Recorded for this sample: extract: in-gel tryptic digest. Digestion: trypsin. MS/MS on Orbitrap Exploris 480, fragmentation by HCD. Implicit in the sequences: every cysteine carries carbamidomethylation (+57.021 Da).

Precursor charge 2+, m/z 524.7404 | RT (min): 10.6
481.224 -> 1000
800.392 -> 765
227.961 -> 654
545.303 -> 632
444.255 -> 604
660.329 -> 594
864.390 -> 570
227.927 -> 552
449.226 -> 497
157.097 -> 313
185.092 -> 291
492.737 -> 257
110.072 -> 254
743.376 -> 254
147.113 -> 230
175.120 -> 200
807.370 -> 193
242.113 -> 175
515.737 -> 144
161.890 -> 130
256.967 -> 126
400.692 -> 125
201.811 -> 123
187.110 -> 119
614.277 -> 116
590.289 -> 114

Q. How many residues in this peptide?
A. Its length is 10 residues.

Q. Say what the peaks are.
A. 175.12 [y1+], 444.26 [y4+], 545.30 [y5+], 660.33 [y6+], 807.37 [y7+], 864.39 [y8+], 481.22 [y9++], 185.09 [b2+], 242.11 [b3+], 800.39 [y8-CH4SO+], 449.23 [y9-CH4SO++], 157.10 [a2+], 515.74 [p-H2O++]

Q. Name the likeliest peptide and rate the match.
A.
#1 SPGM[Oxidation]DTPATR, probability 0.99

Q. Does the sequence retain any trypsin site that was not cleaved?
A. Missed sites: 0.

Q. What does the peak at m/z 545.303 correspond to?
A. Ion: y5+. m/z: 545.303. Corresponds to the last 5 residues (TPATR), charge 1+.

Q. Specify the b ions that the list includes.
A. b2 and b3.

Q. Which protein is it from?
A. Metalloreductase STEAP3 isoform X1 (Steap3, A0AAX6NSR5, Heterocephalus glaber), residues 23 to 32; it is shared, with other genes numbering 1.